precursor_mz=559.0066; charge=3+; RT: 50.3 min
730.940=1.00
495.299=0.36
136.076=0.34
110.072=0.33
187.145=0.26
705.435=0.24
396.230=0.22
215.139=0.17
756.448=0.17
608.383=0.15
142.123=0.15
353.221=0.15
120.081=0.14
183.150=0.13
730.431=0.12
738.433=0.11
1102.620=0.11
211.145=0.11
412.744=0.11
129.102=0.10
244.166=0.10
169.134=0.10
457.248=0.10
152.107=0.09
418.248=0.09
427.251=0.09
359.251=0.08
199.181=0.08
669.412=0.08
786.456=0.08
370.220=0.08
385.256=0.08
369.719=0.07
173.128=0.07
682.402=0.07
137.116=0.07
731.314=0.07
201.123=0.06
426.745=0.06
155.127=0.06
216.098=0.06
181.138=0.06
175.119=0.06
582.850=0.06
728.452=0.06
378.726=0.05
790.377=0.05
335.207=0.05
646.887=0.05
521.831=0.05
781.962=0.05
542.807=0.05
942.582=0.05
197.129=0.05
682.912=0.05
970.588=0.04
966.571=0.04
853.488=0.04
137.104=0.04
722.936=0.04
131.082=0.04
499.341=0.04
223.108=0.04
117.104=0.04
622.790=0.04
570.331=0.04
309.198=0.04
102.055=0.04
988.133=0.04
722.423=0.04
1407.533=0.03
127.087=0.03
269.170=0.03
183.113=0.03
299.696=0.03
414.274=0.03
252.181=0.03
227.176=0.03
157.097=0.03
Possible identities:
1. LTPVR(+6)PAAASPIVSGAR(+6) (very high, 99%)
PTMs: a heavy SILAC label on R5 and a heavy SILAC label on R17
Elemental formula: C61[13C]12H127N23O21
Mass error: +0.0 ppm
Explained intensity: 39%
Protein: Lysine-specific demethylase 2A (KDM2A, Q9Y2K7)
Residues: 549-565
Organism: Homo sapiens
Order taken from the database: L1-T2, P3-R5, P6-S10, G15-A16
Identified fragments:
mz,ion
181.14,y1
309.20,y3
396.23,y4
495.30,y5
608.38,y6
705.44,y7
353.22,y7 2+
1102.62,y12
730.94,y15 2+
215.14,b2
722.42,y15-NH3 2+
197.13,b2-H2O
187.15,a2
216.10,internal SGA
359.25,internal PVR(+6)

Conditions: The biological source of the sample is Homo sapiens. Sample details: strain: SNU-1; material: cells; health: stomach cancer; fraction: fraction 7. The peptides come from proteins digested with trypsin. Fragmentation: HCD; instrument: Q Exactive.